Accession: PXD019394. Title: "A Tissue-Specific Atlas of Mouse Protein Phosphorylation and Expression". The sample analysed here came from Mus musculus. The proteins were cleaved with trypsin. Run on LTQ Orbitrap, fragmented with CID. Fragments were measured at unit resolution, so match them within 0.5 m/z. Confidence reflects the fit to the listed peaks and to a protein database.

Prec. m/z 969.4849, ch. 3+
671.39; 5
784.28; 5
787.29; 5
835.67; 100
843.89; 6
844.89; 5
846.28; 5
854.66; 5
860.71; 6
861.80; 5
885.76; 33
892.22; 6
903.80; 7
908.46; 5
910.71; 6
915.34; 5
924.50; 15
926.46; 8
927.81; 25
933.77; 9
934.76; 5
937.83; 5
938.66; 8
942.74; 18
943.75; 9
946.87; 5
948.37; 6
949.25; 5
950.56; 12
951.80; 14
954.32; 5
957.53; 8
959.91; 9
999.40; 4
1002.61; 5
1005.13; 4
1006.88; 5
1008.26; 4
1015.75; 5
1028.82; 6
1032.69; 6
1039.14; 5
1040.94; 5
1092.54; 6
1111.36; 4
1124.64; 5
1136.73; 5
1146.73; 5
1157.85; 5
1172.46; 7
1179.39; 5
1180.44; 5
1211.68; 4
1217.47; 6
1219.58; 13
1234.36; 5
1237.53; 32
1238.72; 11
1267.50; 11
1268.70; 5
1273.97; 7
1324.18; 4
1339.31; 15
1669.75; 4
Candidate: EAGLDITHIC[Propionamide]LPPDSGEDEIIDEILK
Est. probability: 35%
Measured neutral mass: 2905.433 Da
Peak identities:
671.39; 5 ?
784.28; 5 ?
787.29; 5 y14^2+
835.67; 100 y15^2+
843.89; 6 ?
844.89; 5 ?
846.28; 5 ?
854.66; 5 ?
860.71; 6 ?
861.80; 5 ?
885.76; 33 ?
892.22; 6 y16^2+
903.80; 7 ?
908.46; 5 ?
910.71; 6 b17^2+
915.34; 5 ?
924.50; 15 ?
926.46; 8 ?
927.81; 25 ?
933.77; 9 ?
934.76; 5 ?
937.83; 5 ?
938.66; 8 ?
942.74; 18 ?
943.75; 9 ?
946.87; 5 ?
948.37; 6 ?
949.25; 5 ?
950.56; 12 b9
951.80; 14 ?
954.32; 5 ?
957.53; 8 ?
959.91; 9 ?
999.40; 4 ?
1002.61; 5 ?
1005.13; 4 ?
1006.88; 5 ?
1008.26; 4 ?
1015.75; 5 ?
1028.82; 6 ?
1032.69; 6 b19^2+
1039.14; 5 ?
1040.94; 5 ?
1092.54; 6 ?
1111.36; 4 ?
1124.64; 5 b10
1136.73; 5 ?
1146.73; 5 ?
1157.85; 5 ?
1172.46; 7 ?
1179.39; 5 ?
1180.44; 5 ?
1211.68; 4 ?
1217.47; 6 ?
1219.58; 13 b11-H2O
1234.36; 5 ?
1237.53; 32 b11
1238.72; 11 b11 13C
1267.50; 11 b23^2+
1268.70; 5 ?
1273.97; 7 y11
1324.18; 4 ?
1339.31; 15 ?
1669.75; 4 ?